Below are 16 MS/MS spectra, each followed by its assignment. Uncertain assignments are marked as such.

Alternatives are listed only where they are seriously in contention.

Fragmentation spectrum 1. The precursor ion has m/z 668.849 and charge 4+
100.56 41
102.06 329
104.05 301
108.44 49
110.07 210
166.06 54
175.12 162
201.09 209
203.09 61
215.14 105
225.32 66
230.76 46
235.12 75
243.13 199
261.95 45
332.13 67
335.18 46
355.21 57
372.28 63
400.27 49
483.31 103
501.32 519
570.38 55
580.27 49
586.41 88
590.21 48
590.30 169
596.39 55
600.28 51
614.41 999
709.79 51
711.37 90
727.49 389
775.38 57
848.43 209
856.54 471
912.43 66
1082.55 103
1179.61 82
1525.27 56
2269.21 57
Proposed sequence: (tmt)-GITLIEMAEIEPPHHELNPM(ox)R
Match probability: 85%
Share of listed intensity explained: 85%
Backbone bonds with an ion: 8 of 20
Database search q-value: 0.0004
Protein's organism: Homo sapiens
Cleavage: one end was not made by the enzyme
Residues the ladder does not order: G1-I2, M7-H14, E16-M20
Peak labels: 614.41 (b4), 501.32 (b3), 856.54 (b6), 727.49 (b5), 102.06 (E immonium), 104.05 (M immonium), 110.07 (H immonium), 848.43 (y7-CH4SO), 201.09 (internal AE), 243.13 (internal IE), 175.12 (y1), 215.14 (internal IT), 483.31 (b3-H2O), 1082.55 (y9-CH4SO), 711.37 (y6-CH4SO), 586.41 (a4), 1179.61 (y10-CH4SO), 235.12 (internal PH), 332.13 (internal EMA), 912.43 (y7), 372.28 (a2), 203.09 (internal MA), 775.38 (y6), 355.21 (y3-CH4SO), 596.39 (b4-H2O), 400.27 (b2)

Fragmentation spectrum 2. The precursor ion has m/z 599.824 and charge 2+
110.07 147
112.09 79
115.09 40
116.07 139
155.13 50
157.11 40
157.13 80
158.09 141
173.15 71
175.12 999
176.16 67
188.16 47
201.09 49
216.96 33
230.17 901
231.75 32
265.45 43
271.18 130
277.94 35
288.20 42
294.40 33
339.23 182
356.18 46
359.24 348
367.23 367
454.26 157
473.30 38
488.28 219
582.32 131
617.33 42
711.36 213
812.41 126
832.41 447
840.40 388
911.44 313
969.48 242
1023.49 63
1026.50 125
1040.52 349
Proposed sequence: (tmt)-HSQEEALR
Match probability: 99%
Share of listed intensity explained: 78%
Backbone bonds with an ion: 7 of 7
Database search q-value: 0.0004
Protein's organism: Homo sapiens
Cleavage: one end was not made by the enzyme
Residues the ladder does not order: none
Peak labels: 175.12 (y1), 230.17 (intact tag), 832.41 (y7), 840.40 (b5), 367.23 (b1), 359.24 (y3), 911.44 (b6), 488.28 (y4), 711.36 (b4), 339.23 (a1), 454.26 (b2), 110.07 (H immonium), 158.09 (y1-NH3), 582.32 (b3), 271.18 (y2-NH3), 812.41 (a5), 112.09 (R-NH3 immonium), 201.09 (internal EA), 356.18 (b4 2+), 288.20 (y2), 157.11 (y1-H2O)

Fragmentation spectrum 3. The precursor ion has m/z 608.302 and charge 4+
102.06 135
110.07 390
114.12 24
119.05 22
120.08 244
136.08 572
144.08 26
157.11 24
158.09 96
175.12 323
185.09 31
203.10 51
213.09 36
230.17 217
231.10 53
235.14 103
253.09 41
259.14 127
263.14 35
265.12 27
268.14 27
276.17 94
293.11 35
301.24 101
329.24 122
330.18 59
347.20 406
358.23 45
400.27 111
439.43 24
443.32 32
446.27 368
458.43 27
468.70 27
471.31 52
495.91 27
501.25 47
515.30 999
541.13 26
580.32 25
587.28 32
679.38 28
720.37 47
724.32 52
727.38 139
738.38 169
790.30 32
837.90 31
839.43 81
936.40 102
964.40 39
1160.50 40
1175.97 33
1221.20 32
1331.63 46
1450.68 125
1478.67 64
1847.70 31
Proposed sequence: (tmt)-VADPDH(cam)DHTGFLTEYVATR
Match probability: 35%
Alternative assignments: (tmt)-VADPDHDH(cam)TGFLTEYVATR [35%]
Peak labels (first sequence): 515.30 (b3), 136.08 (Y immonium), 347.20 (y3), 110.07 (H immonium), 446.27 (y4), 175.12 (y1), 120.08 (F immonium), 230.17 (intact tag), 738.38 (y6), 727.38 (b5), 102.06 (E immonium), 259.14 (y2-NH3), 329.24 (b1), 400.27 (b2), 235.14 (internal YV-CO), 301.24 (a1), 158.09 (y1-NH3), 276.17 (y2), 839.43 (y7), 330.18 (y3-NH3), 231.10 (internal TE), 203.10 (internal TE-CO), 720.37 (y6-H2O), 1331.63 (b10), 253.09 (internal DH), 213.09 (internal DP), 293.11 (internal EY), 263.14 (internal YV), 587.28 (b8 2+), 837.90 (b13-H2O 2+), 185.09 (internal DP-CO), 265.12 (internal EY-CO), 157.11 (y1-H2O)

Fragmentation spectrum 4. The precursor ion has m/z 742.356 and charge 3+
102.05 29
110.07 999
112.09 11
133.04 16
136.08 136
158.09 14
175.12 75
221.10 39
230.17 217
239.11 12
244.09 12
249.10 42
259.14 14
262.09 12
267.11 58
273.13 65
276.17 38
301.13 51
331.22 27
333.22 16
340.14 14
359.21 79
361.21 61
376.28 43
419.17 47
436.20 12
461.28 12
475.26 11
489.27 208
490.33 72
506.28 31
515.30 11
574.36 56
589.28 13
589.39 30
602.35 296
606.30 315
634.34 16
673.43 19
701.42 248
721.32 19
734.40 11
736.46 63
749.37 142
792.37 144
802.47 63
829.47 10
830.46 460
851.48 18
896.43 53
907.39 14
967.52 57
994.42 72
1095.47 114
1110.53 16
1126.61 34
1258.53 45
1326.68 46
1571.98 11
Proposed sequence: (tmt)-MQLVEHYTSDADGLC(cam)TR
Match probability: 99%
Share of listed intensity explained: 84%
Backbone bonds with an ion: 15 of 16
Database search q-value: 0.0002
Protein's organism: Homo sapiens
Cleavage: one end was not made by the enzyme
Residues the ladder does not order: G13-L14
Peak labels: 110.07 (H immonium), 830.46 (b5), 606.30 (y5), 602.35 (b3), 701.42 (b4), 230.17 (intact tag), 489.27 (b2), 792.37 (y7), 136.08 (Y immonium), 1095.47 (y10), 175.12 (y1), 994.42 (y9), 273.13 (internal HY-CO), 802.47 (a5), 361.21 (b1), 267.11 (internal EH), 967.52 (b6), 574.36 (a3), 301.13 (internal HY), 419.17 (y3-NH3), 1258.53 (y11), 249.10 (internal EH-H2O), 276.17 (y2), 102.05 (E immonium), 721.32 (y6), 673.43 (a4), 133.04 (C(cam) immonium), 333.22 (a1), 158.09 (y1-NH3), 907.39 (y8), 259.14 (y2-NH3), 589.28 (y5-NH3), 239.11 (internal EH-CO), 436.20 (y3), 461.28 (a2), 262.09 (internal C(cam)T), 244.09 (internal ADG), 475.26 (b6-H2O 2+), 112.09 (R-NH3 immonium)

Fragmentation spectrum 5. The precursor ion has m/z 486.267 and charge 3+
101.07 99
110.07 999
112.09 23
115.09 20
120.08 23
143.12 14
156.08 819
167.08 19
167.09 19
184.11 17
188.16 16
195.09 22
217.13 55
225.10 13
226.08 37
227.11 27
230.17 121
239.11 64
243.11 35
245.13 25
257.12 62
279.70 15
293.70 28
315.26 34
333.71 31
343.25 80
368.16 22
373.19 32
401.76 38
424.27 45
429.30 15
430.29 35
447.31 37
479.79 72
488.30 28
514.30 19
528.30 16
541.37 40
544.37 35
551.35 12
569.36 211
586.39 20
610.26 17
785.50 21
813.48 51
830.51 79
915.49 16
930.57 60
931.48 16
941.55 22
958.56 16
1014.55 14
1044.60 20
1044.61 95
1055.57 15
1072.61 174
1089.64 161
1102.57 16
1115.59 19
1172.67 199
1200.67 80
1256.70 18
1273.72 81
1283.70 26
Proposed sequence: (tmt)-LSRPFQNQTH
Match probability: 99%
Share of listed intensity explained: 81%
Backbone bonds with an ion: 8 of 9
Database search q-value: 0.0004
Cleavage: one end was not made by the enzyme
Residues the ladder does not order: P4-F5
Peak labels: 110.07 (H immonium), 156.08 (y1), 569.36 (b3-NH3), 1172.67 (a8), 1072.61 (b7), 230.17 (intact tag), 101.07 (Q immonium), 1044.61 (a7), 1200.67 (b8), 343.25 (b1), 830.51 (b5), 479.79 (b6 2+), 239.11 (y2-H2O), 257.12 (y2), 930.57 (a6), 217.13 (internal PF-CO), 813.48 (b5-NH3), 243.11 (internal QN), 430.29 (b2), 315.26 (a1), 373.19 (internal PFQ), 333.71 (b4-NH3 2+), 293.70 (b3 2+), 1283.70 (b9-H2O), 245.13 (internal PF), 120.08 (F immonium), 112.09 (R-NH3 immonium), 368.16 (y3-NH3), 941.55 (b6-NH3), 586.39 (b3), 610.26 (y5-NH3), 528.30 (b7-NH3 2+), 958.56 (b6)

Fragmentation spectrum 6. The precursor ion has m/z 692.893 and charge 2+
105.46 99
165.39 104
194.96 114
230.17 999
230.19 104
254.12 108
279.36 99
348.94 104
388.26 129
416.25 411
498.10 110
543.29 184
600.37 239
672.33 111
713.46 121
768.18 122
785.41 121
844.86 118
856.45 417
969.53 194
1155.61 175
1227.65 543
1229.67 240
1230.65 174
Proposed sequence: (tmt)-WIAIESLAD(-h2o)R
Match probability: 65%
Alternative assignments: (tmt)-WIAIES(-h2o)LADR [20%]
Peak labels (first sequence): 230.17 (intact tag), 856.45 (y8), 416.25 (b1), 600.37 (b3), 969.53 (y9), 543.29 (y5), 388.26 (a1), 713.46 (b4), 785.41 (y7), 672.33 (y6), 254.12 (y2-H2O)

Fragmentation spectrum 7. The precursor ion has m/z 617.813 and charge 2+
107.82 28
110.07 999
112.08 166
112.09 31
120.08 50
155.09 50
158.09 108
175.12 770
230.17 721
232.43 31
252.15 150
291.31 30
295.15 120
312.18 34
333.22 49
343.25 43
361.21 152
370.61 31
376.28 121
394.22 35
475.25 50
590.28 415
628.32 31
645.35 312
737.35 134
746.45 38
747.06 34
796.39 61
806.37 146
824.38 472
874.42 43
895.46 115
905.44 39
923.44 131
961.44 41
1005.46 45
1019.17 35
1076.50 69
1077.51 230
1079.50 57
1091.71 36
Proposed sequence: (tmt)-MNDFSVHR
Match probability: 99%
Share of listed intensity explained: 78%
Backbone bonds with an ion: 7 of 7
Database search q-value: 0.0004
Protein's organism: Homo sapiens
Cleavage: one end was not made by the enzyme
Residues the ladder does not order: none
Peak labels: 110.07 (H immonium), 175.12 (y1), 230.17 (intact tag), 824.38 (b5), 590.28 (b3), 645.35 (y5), 361.21 (b1), 806.37 (b5-H2O), 737.35 (b4), 923.44 (b6), 295.15 (y2-NH3), 158.09 (y1-NH3), 796.39 (a5), 120.08 (F immonium), 475.25 (b2), 333.22 (a1), 874.42 (y7), 905.44 (b6-H2O), 394.22 (y3-NH3), 312.18 (y2), 628.32 (y5-NH3), 112.09 (R-NH3 immonium)

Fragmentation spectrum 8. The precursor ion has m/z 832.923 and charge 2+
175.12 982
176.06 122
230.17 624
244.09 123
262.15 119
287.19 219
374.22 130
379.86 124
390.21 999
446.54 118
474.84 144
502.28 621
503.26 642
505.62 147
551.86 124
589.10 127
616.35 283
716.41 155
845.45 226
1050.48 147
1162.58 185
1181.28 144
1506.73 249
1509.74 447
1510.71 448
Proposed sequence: (tmt)-GSQ(deam)ITQQSTNQSR
Match probability: 55%
Alternative assignments: (tmt)-GSQITQ(deam)QSTNQSR [30%]; (tmt)-GSQITQQSTN(deam)QSR [15%]
Protein's organism: Homo sapiens
Peak labels (first sequence): 390.21 (y3), 175.12 (y1), 503.26 (b3), 230.17 (intact tag), 616.35 (b4), 845.45 (b6), 287.19 (b1), 1162.58 (y10), 374.22 (b2), 262.15 (y2)

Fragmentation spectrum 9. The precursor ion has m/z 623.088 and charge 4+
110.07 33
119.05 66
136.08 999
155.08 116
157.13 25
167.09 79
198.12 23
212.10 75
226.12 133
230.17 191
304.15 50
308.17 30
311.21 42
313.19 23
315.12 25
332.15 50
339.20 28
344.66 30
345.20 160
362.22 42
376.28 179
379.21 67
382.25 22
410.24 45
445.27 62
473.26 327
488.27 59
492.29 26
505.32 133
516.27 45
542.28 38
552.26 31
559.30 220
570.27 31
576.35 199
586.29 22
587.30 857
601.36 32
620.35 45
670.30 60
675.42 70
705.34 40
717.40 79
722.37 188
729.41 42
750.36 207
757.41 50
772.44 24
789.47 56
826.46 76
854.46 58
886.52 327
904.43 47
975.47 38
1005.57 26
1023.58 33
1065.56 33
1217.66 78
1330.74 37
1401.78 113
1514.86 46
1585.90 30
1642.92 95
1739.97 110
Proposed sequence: (tmt)-DQNYPGAIAIH(cam)HPNVAEK(tmt)
Match probability: 70%
Peak labels: 136.08 (Y immonium), 587.30 (b3), 886.52 (y6), 473.26 (b2), 559.30 (a3), 750.36 (b4), 576.35 (y3), 230.17 (intact tag), 722.37 (a4), 376.28 (y1), 345.20 (b1), 505.32 (y2), 226.12 (internal PGA), 155.08 (internal PG), 1401.78 (y10), 1739.97 (y14), 1642.92 (y13), 1217.66 (y8), 212.10 (internal PN), 675.42 (y4), 379.21 (internal AIH(cam)), 445.27 (a2), 789.47 (y5), 332.15 (internal H(cam)H), 304.15 (internal H(cam)H-CO), 904.43 (b6), 1514.86 (y11), 516.27 (internal AIH(cam)H), 410.24 (internal PGAIA), 975.47 (b7), 1330.74 (y9), 1023.58 (y7), 110.07 (H immonium), 570.27 (b3-NH3), 1585.90 (y12), 308.17 (internal IH(cam)), 339.20 (internal PGAI), 492.29 (internal IAIH(cam)), 1005.57 (y7-H2O), 772.44 (y5-NH3), 313.19 (internal GAIA)

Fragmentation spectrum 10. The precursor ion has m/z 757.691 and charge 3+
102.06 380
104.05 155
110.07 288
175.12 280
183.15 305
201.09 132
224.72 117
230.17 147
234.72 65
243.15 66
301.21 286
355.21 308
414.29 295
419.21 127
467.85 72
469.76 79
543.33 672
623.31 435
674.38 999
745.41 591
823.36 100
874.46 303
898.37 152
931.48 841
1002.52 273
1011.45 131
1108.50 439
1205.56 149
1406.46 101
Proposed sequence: (tmt)-AIEMAEGAPPLC(cam)DMHPM(ox)R
Match probability: 85%
Alternative assignments: (tmt)-AIEMAEGAPPLC(cam)DMHP(ox)MR [5%]; (tmt)-AIEMAEGAPPLC(cam)DM(ox)HPMR [5%]
Share of listed intensity explained: 89%
Backbone bonds with an ion: 10 of 17
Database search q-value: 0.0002
Cleavage: one end was not made by the enzyme
Residues the ladder does not order: P9-H15, P16-M17
Peak labels (first sequence): 674.38 (b4), 931.48 (b7), 543.33 (b3), 745.41 (b5), 1108.50 (y9-CH4SO), 623.31 (y5-CH4SO), 102.06 (E immonium), 355.21 (y3-CH4SO), 874.46 (b6), 414.29 (b2), 110.07 (H immonium), 301.21 (b1), 175.12 (y1), 1002.52 (b8), 104.05 (M immonium), 898.37 (y7-CH4SO), 1205.56 (y10-CH4SO), 230.17 (intact tag), 201.09 (internal AE), 1011.45 (y8-CH4SO), 419.21 (y3)

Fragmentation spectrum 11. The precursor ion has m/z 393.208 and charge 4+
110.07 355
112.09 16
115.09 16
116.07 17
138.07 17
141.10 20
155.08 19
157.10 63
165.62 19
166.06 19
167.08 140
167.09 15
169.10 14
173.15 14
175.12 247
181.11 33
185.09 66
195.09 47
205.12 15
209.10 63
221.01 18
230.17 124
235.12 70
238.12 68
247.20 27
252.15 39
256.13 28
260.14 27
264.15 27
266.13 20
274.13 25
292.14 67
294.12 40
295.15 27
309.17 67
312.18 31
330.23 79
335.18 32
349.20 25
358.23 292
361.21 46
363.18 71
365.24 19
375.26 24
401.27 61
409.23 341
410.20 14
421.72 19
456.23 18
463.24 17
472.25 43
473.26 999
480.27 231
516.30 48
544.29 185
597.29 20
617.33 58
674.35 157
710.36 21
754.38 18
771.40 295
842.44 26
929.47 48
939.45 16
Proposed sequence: (tmt)-QDAPSAPGHAPHR
Match probability: 99%
Share of listed intensity explained: 89%
Backbone bonds with an ion: 12 of 12
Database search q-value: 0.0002
Protein's organism: Homo sapiens
Cleavage: one end was not made by the enzyme
Residues the ladder does not order: none
Peak labels: 473.26 (b2), 110.07 (H immonium), 409.23 (y3), 771.40 (y7), 358.23 (b1), 175.12 (y1), 480.27 (y4), 544.29 (b3), 674.35 (y6), 167.08 (internal PS-H2O), 230.17 (intact tag), 330.23 (a1), 363.18 (internal APGH), 235.12 (internal PH), 238.12 (internal APS-H2O), 292.14 (internal PGH), 309.17 (y5 2+), 185.09 (internal PS), 209.10 (internal HA), 157.10 (internal PS-CO), 617.33 (y5), 929.47 (y9), 516.30 (a3), 195.09 (internal GH), 181.11 (internal HA-CO), 312.18 (y2), 256.13 (internal APS), 295.15 (y2-NH3), 842.44 (y8), 710.36 (b5-H2O), 141.10 (internal AP-CO), 266.13 (internal GHA), 155.08 (internal PG), 421.72 (y8 2+), 754.38 (y7-NH3), 456.23 (b2-NH3), 463.24 (y4-NH3), 112.09 (R-NH3 immonium), 205.12 (y3 2+), 167.09 (internal GH-CO), 169.10 (internal AP), 410.20 (internal PSAPG)

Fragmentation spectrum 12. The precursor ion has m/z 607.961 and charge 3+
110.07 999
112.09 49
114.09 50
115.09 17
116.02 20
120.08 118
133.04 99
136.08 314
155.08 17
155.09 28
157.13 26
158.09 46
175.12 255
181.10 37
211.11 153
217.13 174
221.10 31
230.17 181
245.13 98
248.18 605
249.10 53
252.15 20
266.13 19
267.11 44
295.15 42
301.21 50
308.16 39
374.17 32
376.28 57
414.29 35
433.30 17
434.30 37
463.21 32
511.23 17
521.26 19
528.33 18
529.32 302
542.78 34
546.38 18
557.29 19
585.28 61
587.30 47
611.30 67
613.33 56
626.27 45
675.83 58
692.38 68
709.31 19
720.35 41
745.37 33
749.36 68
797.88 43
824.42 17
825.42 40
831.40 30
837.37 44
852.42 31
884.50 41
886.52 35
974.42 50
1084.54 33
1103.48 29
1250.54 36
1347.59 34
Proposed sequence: (tmt)-ALDYC(cam)HSMGIMHR as its M+2 isotope
Match probability: 99%
Share of listed intensity explained: 50%
Backbone bonds with an ion: 8 of 12
Residues the ladder does not order: S7-M8, G9-H12
Peak labels: 110.07 (H immonium), 136.08 (Y immonium), 529.32 (b3), 175.12 (y1), 230.17 (intact tag), 133.04 (C(cam) immonium), 692.38 (b4), 613.33 (y5), 301.21 (b1), 112.09 (R-NH3 immonium), 158.09 (y1-NH3), 295.15 (y2-NH3), 825.42 (a5 isotope), 414.29 (b2), 852.42 (b5), 831.40 (y7), 824.42 (a5)

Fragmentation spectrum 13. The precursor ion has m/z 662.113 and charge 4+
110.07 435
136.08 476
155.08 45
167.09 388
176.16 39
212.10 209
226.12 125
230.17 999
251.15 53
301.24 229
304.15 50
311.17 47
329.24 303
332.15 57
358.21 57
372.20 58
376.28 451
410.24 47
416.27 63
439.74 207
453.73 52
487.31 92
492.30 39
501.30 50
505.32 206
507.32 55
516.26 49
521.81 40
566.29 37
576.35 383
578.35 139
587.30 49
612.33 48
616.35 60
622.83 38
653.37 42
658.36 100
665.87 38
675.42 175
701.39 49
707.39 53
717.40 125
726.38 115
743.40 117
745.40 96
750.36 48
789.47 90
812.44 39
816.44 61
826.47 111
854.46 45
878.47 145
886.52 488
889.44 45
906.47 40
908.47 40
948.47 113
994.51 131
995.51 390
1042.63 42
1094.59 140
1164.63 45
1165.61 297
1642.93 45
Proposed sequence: (tmt)-RDQNYPGAIAIHH(cam)PNVAEK(tmt)
Match probability: 40%
Alternative assignments: (tmt)-RDQNYPGAIAIH(cam)HPNVAEK(tmt) [35%]
Peak labels (first sequence): 230.17 (intact tag), 886.52 (y6), 136.08 (Y immonium), 376.28 (y1), 110.07 (H immonium), 576.35 (y3), 212.10 (internal PN), 505.32 (y2), 675.42 (y4), 878.47 (a5), 226.12 (internal PGA), 743.40 (b4), 726.38 (b4-NH3), 658.36 (b10 2+), 487.31 (y2-H2O), 789.47 (y5), 372.20 (b4 2+), 332.15 (internal HH(cam)), 251.15 (b2 2+), 453.73 (b5 2+), 304.15 (internal HH(cam)-CO), 501.30 (b2), 701.39 (y10 2+), 587.30 (b13 3+), 612.33 (b3-NH3), 311.17 (internal PNV), 410.24 (internal PGAIA), 1642.93 (y13), 889.44 (b5-NH3), 155.08 (internal PG), 906.47 (b5), 622.83 (b9 2+), 665.87 (y9 2+), 566.29 (b8 2+)

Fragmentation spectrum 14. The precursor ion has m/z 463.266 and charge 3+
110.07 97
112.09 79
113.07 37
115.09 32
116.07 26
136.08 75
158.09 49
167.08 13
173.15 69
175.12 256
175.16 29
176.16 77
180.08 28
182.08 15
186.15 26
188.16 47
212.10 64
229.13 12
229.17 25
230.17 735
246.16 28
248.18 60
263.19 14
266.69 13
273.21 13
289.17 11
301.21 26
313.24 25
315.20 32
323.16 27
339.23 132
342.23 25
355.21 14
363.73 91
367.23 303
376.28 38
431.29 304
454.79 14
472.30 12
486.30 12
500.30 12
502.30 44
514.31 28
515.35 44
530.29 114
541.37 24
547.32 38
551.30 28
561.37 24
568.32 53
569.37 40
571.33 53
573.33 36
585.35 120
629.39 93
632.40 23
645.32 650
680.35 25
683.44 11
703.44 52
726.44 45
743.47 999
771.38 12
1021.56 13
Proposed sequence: (tmt)-HYDPNK(tmt)R
Match probability: 95%
Share of listed intensity explained: 71%
Backbone bonds with an ion: 5 of 6
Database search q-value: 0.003
Protein's organism: Homo sapiens
Cleavage: one end was not made by the enzyme
Residues the ladder does not order: P4-N5
Peak labels: 743.47 (y4), 230.17 (intact tag), 645.32 (b3), 367.23 (b1), 175.12 (y1), 339.23 (a1), 530.29 (b2), 110.07 (H immonium), 629.39 (y3-NH3), 363.73 (y4-NH3 2+), 112.09 (R-NH3 immonium), 136.08 (Y immonium), 212.10 (internal PN), 158.09 (y1-NH3), 726.44 (y4-NH3), 502.30 (a2), 515.35 (y2-NH3), 315.20 (y3-NH3 2+), 323.16 (b3 2+), 1021.56 (y6), 266.69 (y2 2+), 472.30 (internal NK(tmt))

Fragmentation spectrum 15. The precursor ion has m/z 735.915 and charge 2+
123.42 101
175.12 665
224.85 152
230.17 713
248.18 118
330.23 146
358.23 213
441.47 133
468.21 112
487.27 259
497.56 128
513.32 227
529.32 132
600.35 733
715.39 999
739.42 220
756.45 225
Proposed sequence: (tmt)-QELDSRPQLR
Match probability: 99%
Share of listed intensity explained: 83%
Backbone bonds with an ion: 6 of 9
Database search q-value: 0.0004
Protein's organism: Homo sapiens
Cleavage: one end was not made by the enzyme
Residues the ladder does not order: S5-R6, P7-L9
Peak labels: 715.39 (b4), 600.35 (b3), 230.17 (intact tag), 175.12 (y1), 487.27 (b2), 513.32 (y4), 756.45 (y6), 739.42 (y6-NH3), 358.23 (b1), 330.23 (a1)

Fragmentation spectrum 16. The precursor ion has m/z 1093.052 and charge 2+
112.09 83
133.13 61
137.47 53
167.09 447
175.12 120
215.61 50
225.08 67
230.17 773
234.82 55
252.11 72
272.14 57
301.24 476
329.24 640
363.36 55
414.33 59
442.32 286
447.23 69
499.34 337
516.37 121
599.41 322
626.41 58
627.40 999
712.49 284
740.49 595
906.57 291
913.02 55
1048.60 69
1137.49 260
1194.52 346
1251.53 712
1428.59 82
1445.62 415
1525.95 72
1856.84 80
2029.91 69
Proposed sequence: (tmt)-VLGQLH(cam)GGPSSC(cam)SATGTNR
Match probability: 90%
Share of listed intensity explained: 82%
Backbone bonds with an ion: 10 of 18
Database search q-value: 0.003
Protein's organism: Achromobacter lyticus
Residues the ladder does not order: P9-T15, G16-N18
Peak labels: 627.40 (b4), 230.17 (intact tag), 1251.53 (y13), 329.24 (b1), 740.49 (b5), 301.24 (a1), 1445.62 (y14), 1194.52 (y12), 499.34 (b3), 599.41 (a4), 442.32 (b2), 712.49 (a5), 1137.49 (y11), 175.12 (y1), 112.09 (R-NH3 immonium), 1428.59 (y14-NH3), 1856.84 (y18), 252.11 (internal H(cam)G), 1048.60 (b8), 447.23 (y4), 414.33 (a2)

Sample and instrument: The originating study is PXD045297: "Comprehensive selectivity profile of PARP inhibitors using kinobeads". The sample comes from Homo sapiens. The digestion used trypsin.